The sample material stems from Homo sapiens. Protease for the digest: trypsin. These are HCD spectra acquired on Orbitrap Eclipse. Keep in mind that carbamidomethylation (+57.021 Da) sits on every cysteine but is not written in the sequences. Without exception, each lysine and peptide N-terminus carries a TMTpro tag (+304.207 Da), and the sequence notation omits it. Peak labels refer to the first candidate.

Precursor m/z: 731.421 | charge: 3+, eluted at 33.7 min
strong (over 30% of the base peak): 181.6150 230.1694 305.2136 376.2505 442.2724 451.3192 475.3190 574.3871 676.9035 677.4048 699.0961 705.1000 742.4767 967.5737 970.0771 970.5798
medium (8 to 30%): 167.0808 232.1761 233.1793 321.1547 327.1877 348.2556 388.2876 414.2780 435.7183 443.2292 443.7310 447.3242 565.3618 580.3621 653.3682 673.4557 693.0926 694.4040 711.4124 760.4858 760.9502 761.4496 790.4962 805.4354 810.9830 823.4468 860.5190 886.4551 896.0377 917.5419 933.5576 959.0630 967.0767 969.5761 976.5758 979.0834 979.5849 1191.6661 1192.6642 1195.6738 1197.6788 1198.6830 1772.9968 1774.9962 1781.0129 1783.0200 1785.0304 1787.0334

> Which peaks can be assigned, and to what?
y(1) +K = 451.3192 | y(2) +N = 565.3618 | y(3) +E = 694.4040 | y(4) +E = 823.4468 | y(6)²⁺ +PK = 676.9035 | b(1) +A = 376.2505 | b(2) +V = 475.3190 | b(3) +V = 574.3871 | b(4) +V = 673.4557 | y(4)-H2O = 805.4354 | y(7)-H3PO4²⁺ = 711.4124 | y(8)-H3PO4²⁺ = 760.9502 | b(5)-H3PO4 = 742.4767 | a(1) = 348.2556 | a(2) = 447.3242 | cleaved tag = 305.2136 | y(8)-H3PO4²⁺ isotope = 761.4496

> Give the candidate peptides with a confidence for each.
{"AVVVS[+79.9663]PKEENK": 0.99}

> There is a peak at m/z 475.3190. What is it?
m/z 475.3190 is assigned as b(2), that is, the first 2 residues (AV), charge 1+.

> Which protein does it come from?
Cyclin-K (CCNK, O75909), residues 336 to 346.